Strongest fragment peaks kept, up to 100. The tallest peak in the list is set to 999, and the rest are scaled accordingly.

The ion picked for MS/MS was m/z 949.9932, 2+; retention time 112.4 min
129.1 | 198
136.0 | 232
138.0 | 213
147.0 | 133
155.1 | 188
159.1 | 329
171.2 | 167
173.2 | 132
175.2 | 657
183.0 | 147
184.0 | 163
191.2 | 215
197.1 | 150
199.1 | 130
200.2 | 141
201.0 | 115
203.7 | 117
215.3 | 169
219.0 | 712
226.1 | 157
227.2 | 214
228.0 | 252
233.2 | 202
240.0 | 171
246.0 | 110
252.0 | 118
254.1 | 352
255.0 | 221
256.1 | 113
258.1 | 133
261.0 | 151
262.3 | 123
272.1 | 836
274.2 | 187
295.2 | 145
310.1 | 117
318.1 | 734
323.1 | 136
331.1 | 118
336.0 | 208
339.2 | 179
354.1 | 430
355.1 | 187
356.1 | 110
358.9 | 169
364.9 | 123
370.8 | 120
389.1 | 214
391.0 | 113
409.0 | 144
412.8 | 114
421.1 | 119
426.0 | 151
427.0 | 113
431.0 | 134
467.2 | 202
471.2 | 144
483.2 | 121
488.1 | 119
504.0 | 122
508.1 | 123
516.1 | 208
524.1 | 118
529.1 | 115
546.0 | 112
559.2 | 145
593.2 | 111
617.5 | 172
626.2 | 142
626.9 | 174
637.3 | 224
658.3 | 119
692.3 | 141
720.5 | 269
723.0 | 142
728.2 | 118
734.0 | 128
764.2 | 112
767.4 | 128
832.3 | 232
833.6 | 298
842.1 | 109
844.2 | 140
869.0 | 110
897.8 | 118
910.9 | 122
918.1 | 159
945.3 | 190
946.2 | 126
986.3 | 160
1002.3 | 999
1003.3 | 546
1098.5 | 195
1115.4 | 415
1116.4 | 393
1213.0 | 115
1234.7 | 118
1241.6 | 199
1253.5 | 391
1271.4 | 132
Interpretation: M(ox)AVISEHLGLSWAELAR [confident]
Mods: oxidation on M1 | Molecular formula: C84H135N23O25S | Monoisotopic mass: 1897.9720 Da | Precursor error: -0.1 ppm | Intensity explained: 30% | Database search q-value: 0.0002 | Precursor neutral mass: 1897.972 Da
What each peak is: y_9 (1002.3) | b_3 (318.1) | b_2 (219.0) | y_1 (175.2) | y_9 iso1 (1003.3) | y_10 (1115.4) | imm. W (159.1) | y_2-H2O (228.0) | y_7 (832.3) | y_8 (945.3) | y_11++ (626.9) | y_3 (358.9) | y_5 (559.2) | b_4 (431.0) | y_8 iso1 (946.2) | y_4 (488.1) | y_2 (246.0)

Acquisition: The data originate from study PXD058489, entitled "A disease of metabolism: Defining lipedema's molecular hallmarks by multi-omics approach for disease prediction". The biological material was derived from Homo sapiens. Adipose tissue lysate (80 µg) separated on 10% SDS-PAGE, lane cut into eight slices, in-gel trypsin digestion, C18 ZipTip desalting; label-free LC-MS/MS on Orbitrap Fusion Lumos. Sample conditions: run type: fraction series; material: subcutaneous adipose tissue; fraction: gel slice 1. The peptides come from proteins digested with trypsin. Data acquired on Orbitrap Fusion Lumos. Low-resolution MS/MS; allow 0.5 m/z on fragment masses.